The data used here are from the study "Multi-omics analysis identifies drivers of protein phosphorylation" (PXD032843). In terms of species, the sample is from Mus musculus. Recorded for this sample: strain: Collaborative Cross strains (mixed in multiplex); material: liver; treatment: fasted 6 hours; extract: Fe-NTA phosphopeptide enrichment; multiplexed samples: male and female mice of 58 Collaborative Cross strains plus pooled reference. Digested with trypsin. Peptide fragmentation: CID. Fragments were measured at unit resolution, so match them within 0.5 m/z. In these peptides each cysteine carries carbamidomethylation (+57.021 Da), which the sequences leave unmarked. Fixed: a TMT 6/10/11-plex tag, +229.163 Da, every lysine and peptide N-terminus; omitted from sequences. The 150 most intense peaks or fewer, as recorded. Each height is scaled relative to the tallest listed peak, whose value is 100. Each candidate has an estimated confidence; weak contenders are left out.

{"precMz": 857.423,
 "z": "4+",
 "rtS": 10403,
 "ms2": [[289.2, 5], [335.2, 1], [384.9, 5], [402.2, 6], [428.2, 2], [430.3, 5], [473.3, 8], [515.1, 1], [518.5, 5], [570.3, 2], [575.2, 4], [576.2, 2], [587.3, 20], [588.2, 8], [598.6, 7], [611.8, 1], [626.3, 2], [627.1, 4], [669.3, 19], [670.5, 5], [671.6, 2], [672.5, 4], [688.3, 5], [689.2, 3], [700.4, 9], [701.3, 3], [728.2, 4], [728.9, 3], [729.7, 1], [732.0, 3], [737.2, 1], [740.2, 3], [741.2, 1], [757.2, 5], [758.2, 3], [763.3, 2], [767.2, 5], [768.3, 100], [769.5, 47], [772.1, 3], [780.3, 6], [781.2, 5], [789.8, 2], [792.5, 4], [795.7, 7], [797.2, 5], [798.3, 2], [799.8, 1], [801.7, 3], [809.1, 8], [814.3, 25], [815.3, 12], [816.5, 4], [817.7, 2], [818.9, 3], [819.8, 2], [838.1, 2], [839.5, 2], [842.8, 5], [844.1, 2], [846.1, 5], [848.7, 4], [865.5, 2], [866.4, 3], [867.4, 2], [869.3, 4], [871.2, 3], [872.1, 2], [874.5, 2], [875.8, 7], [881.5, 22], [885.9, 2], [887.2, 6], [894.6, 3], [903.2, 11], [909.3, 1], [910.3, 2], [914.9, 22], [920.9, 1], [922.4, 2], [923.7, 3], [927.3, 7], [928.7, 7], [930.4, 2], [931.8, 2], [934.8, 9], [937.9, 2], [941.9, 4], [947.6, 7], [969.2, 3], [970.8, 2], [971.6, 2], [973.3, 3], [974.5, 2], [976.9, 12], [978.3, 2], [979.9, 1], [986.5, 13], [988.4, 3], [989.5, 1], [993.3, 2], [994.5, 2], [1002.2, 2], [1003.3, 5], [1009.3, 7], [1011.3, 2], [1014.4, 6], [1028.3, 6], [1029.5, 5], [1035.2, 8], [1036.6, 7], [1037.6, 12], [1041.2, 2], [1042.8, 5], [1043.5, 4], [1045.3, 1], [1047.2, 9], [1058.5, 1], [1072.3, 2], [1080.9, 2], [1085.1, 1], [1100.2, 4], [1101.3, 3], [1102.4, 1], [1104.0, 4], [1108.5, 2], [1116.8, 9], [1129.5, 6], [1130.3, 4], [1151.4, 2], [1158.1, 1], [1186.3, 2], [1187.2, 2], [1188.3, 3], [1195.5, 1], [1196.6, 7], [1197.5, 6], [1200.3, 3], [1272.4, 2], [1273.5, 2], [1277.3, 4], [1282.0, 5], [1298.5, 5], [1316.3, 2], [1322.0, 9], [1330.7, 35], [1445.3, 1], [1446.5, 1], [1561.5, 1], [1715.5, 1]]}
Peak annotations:
- y2, 289.2
- b2, 430.3
- y4, 473.3
- y5, 587.3
- y5 isotope, 588.2
- b5, 669.3
- b5 isotope, 670.5
- y6, 700.4
- y6 isotope, 701.3
- b6, 768.3
- b6 isotope, 769.5
- y7, 814.3
- y7 isotope, 815.3
- y16++, 874.5
- y17++, 903.2
- b8, 922.4
- y8, 927.3
- b16++, 934.8
- y18++, 986.5
- y20++, 1116.8
Best candidate: TVPAAVPGICFLS[+79.9663]GGMSEEDATLNLNAINR (toss-up, 55%) or TVPAAVPGICFLSGGMS[+79.9663]EEDATLNLNAINR (toss-up, 40%)
Protein's organism: Mus musculus